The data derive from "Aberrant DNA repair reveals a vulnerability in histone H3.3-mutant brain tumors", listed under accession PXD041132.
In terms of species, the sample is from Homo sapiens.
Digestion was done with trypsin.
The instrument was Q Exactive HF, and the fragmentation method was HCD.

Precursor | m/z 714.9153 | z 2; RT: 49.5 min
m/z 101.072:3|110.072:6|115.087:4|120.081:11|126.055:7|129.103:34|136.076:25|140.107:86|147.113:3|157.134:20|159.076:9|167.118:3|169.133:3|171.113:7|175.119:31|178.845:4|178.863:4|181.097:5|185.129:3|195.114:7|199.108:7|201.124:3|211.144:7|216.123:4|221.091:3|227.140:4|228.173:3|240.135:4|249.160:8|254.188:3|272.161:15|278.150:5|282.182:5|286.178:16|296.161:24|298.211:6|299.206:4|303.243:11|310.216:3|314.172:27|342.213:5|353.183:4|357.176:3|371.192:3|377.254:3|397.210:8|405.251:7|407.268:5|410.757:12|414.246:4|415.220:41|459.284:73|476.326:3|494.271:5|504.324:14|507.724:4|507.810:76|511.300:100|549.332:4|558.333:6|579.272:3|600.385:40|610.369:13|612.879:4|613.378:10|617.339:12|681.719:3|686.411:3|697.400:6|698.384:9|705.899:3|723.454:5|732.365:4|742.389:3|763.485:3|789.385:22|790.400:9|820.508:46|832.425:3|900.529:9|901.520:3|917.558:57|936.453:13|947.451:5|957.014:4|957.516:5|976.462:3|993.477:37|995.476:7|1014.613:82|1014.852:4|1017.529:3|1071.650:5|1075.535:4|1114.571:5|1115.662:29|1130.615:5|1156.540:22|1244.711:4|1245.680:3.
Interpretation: K[Propionyl]ETPPPLVPPAAR [85%]
Monoisotopic mass: 1427.8136 Da | Matched intensity: 56% | Backbone bonds with an ion: 10 of 12 | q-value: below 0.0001 | Protein match: Methylosome protein WDR77 (WDR77, Q9BQA1) | Organism: Homo sapiens | Measured neutral mass: 1427.816 Da | Stretches of unproven order: P10-A12
Annotated peaks:
mz,ion
157.134,a1+
167.118,PP-CO internal
171.113,TP-CO internal
175.119,y1+
181.097,TP-H2O internal
195.114,PP internal
199.108,TP internal
211.144,PL internal
240.135,PAA internal
286.178,a2+
296.161,b2-H2O+
310.216,PLV internal
314.172,b2+
397.210,b3-H2O+
405.251,PPPL internal
407.268,PPLV internal
410.757,y8++
414.246,y4+
415.220,b3+
459.284,y9++
494.271,y5-NH3+
507.810,y10++
511.300,y5+
549.332,y11-H2O++
558.333,y11++
610.369,y6+
723.454,y7+
820.508,y8+
900.529,b8-H2O+
917.558,y9+
1014.613,y10+
1115.662,y11+
1244.711,y12+